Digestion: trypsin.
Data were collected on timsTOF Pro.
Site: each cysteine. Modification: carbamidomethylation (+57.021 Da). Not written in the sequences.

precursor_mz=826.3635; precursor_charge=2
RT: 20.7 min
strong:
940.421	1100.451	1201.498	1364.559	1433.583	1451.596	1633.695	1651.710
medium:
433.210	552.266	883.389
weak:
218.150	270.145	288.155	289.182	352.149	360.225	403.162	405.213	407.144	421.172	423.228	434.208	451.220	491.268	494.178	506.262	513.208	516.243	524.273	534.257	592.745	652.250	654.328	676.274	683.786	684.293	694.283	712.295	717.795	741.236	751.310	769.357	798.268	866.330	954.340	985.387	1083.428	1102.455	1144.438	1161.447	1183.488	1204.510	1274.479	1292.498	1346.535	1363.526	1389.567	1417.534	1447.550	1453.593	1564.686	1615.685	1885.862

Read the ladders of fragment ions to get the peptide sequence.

Precursor (2+) at m/z 826.3635: neutral mass 1650.712 Da.

y ladder, read from the C-terminal end, beginning with water plus a proton (19.018):
y2 218.150: +199.132 = a gap that could be A + K
y3 289.182: +71.032 = A
y4 360.225: +71.043 = A
y5 491.268: +131.043 = M
y6 654.328: +163.060 = Y
y7 769.357: +115.029 = D
y8 883.389: +114.032 = N
y9 940.421: +57.032 = G
y10 1100.451: +160.030 = C(+57.02)
y11 1201.498: +101.047 = T
y12 1364.559: +163.061 = Y
y13 1451.596: +87.037 = S
y14 1564.686: +113.090 = L/I
Between the last y ion and the whole peptide (MH+): 87.03 = S

b ladder (N-terminus first), start = proton (1.007):
b 288.155: +287.148 = a gap that could be M + R
b 451.220: +163.065 = Y
b 552.266: +101.046 = T
b 712.295: +160.029 = C(+57.02)
b 1161.447: +449.152 = an open gap
b 1292.498: +131.051 = M
b 1363.526: +71.028 = A
Beyond the last b ion, up to the whole peptide (MH+, less water): 270.18 = an open gap

These singly charged ions give only part of the sequence: SLSYTCGNDYMAA[gap 199.132]. Mass does not tell L from I, so L stands for either.

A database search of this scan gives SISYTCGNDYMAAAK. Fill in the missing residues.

Gap 199.132 -> AK (199.132)
Total: 1650.702 Da calculated, 1650.712 Da from the precursor.

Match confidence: secure, 99%
What each peak is: 218.150 -> y2, 289.182 -> y3, 360.225 -> y4, 491.268 -> y5, 654.328 -> y6, 769.357 -> y7, 883.389 -> y8, 940.421 -> y9, 1100.451 -> y10, 1201.498 -> y11, 1364.559 -> y12, 1451.596 -> y13, 1564.686 -> y14, 288.155 -> b3, 451.220 -> b4, 552.266 -> b5, 712.295 -> b6, 1161.447 -> b10, 1292.498 -> b11, 1363.526 -> b12, 1083.428 -> y10-NH3, 1183.488 -> y11-H2O, 592.745 -> y11-NH3(2+), 1346.535 -> y12-H2O, 1433.583 -> y13-H2O, 717.795 -> y13-NH3(2+), 270.145 -> b3-H2O, 433.210 -> b4-H2O, 534.257 -> b5-H2O, 694.283 -> b6-H2O, 751.310 -> b7-H2O, 866.330 -> b8-NH3, 1144.438 -> b10-NH3, 1274.479 -> b11-H2O, 1417.534 -> b13-NH3, 524.273 -> a5, 1651.710 -> parent, 352.149 -> SYT internal